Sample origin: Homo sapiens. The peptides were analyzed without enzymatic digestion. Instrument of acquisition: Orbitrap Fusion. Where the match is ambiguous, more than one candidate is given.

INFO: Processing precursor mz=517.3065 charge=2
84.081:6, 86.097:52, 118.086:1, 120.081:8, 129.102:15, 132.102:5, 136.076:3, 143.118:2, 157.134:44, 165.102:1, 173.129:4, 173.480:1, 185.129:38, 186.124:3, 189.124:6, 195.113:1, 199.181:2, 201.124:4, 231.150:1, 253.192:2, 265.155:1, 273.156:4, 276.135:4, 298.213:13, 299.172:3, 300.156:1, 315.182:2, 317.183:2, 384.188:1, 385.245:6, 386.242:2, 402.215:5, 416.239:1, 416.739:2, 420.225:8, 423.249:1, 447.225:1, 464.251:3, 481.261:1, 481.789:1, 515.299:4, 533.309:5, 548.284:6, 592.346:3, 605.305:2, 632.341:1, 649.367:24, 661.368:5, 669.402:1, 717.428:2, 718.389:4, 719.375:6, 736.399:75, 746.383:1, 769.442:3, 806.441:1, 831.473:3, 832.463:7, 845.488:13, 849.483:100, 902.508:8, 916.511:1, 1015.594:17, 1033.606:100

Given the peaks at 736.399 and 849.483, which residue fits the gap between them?
A gap of 113.084 fits leucine or isoleucine (L/I), residue mass 113.084.

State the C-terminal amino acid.
That is leucine or isoleucine (L/I).

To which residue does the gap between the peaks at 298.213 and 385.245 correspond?
Measured gap 87.032 versus residue mass 87.032: a match to serine (S).

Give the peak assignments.
132.102 (y1); 189.124 (y2); 317.183 (y3); 464.251 (y4); 592.346 (y5); 649.367 (y6); 736.399 (y7); 849.483 (y8); 481.789 (y9 2+); 185.129 (b2); 298.213 (b3); 385.245 (b4); 717.428 (b7); 845.488 (b8); 423.249 (b8 2+); 902.508 (b9); 299.172 (y3-H2O); 300.156 (y3-NH3); 447.225 (y4-NH3); 632.341 (y6-NH3); 718.389 (y7-H2O); 719.375 (y7-NH3); 831.473 (y8-H2O); 832.463 (y8-NH3); 416.239 (y8-H2O 2+); 157.134 (a2); 1033.606 (precursor); 173.129 (int LS-CO); 186.124 (int GK); 201.124 (int LS); 273.156 (int SGK); 276.135 (int FQ); 386.242 (int LSGK); 420.225 (int SGKF); 84.081 (imm. K-NH3); 86.097 (imm. L/I); 120.081 (imm. F)

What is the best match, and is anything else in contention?
ALLSGKFQGL (99%)